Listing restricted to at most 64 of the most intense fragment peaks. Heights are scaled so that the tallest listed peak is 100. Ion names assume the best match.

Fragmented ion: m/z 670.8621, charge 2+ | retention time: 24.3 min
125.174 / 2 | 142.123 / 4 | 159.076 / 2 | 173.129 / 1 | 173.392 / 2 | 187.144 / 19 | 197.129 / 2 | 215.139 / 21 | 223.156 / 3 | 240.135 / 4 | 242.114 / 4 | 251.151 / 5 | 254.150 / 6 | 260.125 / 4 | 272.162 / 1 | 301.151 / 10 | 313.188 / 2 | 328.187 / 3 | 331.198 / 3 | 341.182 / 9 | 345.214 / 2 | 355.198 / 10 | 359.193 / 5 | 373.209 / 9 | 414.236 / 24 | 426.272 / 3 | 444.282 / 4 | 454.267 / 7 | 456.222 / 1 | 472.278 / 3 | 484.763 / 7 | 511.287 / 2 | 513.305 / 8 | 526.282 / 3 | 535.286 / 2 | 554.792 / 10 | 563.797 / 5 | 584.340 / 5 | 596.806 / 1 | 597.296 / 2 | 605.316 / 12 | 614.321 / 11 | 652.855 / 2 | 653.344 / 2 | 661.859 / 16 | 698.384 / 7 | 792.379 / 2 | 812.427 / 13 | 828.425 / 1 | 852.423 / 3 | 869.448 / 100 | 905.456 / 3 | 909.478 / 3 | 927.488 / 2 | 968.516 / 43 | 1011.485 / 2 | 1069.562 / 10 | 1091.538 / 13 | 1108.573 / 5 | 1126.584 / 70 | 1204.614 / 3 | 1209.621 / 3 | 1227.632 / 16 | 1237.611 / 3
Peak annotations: 301.151 -> y3, 414.236 -> y4, 513.305 -> y5, 584.340 -> y6, 698.384 -> y7, 812.427 -> y8, 869.448 -> y9, 968.516 -> y10, 484.763 -> y10^2+, 1069.562 -> y11, 535.286 -> y11^2+, 1126.584 -> y12, 563.797 -> y12^2+, 1227.632 -> y13, 614.321 -> y13^2+, 215.139 -> b2, 272.162 -> b3, 373.209 -> b4, 472.278 -> b5, 828.425 -> b9, 927.488 -> b10, 341.182 -> y7-17^2+, 852.423 -> y9-17, 526.282 -> y11-18^2+, 1108.573 -> y12-18, 554.792 -> y12-18^2+, 1209.621 -> y13-18, 605.316 -> y13-18^2+, 197.129 -> b2-18, 254.150 -> b3-18, 355.198 -> b4-18, 454.267 -> b5-18, 511.287 -> b6-18, 909.478 -> b10-18, 187.144 -> a2, 345.214 -> a4, 444.282 -> a5, 661.859 -> precursor-18^2+, 159.076 -> int TG, 242.114 -> int TGT-18, 260.125 -> int TGT, 359.193 -> int TGTV
Sequence: ITGTVGNNAVLN(-nh3)GK
Estimated probability: 75%

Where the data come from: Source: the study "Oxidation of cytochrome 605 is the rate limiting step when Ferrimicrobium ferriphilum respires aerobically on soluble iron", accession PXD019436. The sample is from Ferrimicrobium acidiphilum DSM 19497. Experimental condition: run type: fraction series; strain: DSM 19497; material: cells; fraction: basic reverse phase fraction 10. Protease used: trypsin. MS/MS on Orbitrap Fusion, fragmentation by HCD.